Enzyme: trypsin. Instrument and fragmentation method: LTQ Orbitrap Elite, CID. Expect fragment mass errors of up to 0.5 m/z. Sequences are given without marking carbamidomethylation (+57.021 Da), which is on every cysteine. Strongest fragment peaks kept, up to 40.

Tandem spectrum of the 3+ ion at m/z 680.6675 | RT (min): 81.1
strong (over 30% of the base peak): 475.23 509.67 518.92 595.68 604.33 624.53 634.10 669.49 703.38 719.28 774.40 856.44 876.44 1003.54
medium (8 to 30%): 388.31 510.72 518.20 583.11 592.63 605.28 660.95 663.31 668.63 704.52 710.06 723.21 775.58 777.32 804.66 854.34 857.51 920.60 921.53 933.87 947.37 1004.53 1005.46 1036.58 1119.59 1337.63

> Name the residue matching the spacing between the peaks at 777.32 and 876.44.
The separation is 99.12, consistent with valine (V) at residue mass 99.07.

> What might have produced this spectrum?
GGSFQQTAVENFAVESNVR
Chance of being right: 99%
Not ruled out: none close

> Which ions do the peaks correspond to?
y5+ 604.33; b12++ 634.10; y7+ 774.40; y6+ 703.38; b13++ 669.49; y4+ 475.23; b14++ 719.28; b9+ 876.44; y10++ 583.11; y6+ M+1 704.52; y8+ 921.53; y7+ M+1 775.58; b18++ 933.87; b8+ 777.32; y9++ 518.20; b14-H2O++ or y13-NH3++ 710.06; b11+ 1119.59; y3+ 388.31; b13+ 1337.63